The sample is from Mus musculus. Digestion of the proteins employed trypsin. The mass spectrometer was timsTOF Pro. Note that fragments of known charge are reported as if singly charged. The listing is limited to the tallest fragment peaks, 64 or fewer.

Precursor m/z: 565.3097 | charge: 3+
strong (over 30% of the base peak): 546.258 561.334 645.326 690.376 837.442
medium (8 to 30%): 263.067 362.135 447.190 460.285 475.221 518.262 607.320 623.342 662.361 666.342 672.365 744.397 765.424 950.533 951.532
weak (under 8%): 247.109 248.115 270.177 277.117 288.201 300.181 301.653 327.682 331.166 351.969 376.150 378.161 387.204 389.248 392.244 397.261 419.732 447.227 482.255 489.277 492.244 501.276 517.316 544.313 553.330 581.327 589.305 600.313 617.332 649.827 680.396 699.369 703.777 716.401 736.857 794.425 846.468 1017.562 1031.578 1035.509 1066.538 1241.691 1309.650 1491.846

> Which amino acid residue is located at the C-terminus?
The residue is arginine (R).

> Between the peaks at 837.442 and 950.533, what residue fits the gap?
gap=113.091; residue=leucine or isoleucine (L/I); residue mass=113.084

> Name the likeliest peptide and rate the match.
1. VM[Oxidation]DLAVVLFETATLR, almost certain

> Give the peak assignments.
mz,ion
288.201,y(2)
389.248,y(3)
460.285,y(4)
561.334,y(5)
690.376,y(6)
837.442,y(7)
950.533,y(8)
247.109,b(2)
362.135,b(3)
475.221,b(4)
546.258,b(5)
645.326,b(6)
744.397,b(7)
544.313,y(5)-17
672.365,y(6)-18
1031.578,y(9)-18
581.327,b(6)-64
680.396,b(7)-64
447.227,a(4)
518.262,a(5)
617.332,a(6)
716.401,a(7)
263.067,int. M[Oxidation]D
277.117,int. FE
376.150,int. M[Oxidation]DL
447.190,int. M[Oxidation]DLA

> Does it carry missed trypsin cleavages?
No, none.

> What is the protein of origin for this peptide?
Endoplasmin (Hsp90b1, P08113), residues 710 to 724.

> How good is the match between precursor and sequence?
m/z (calc) = 565.3113; error = -2.8 ppm.

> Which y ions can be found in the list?
y2, y3, y4, y5, y6, y7 and y8.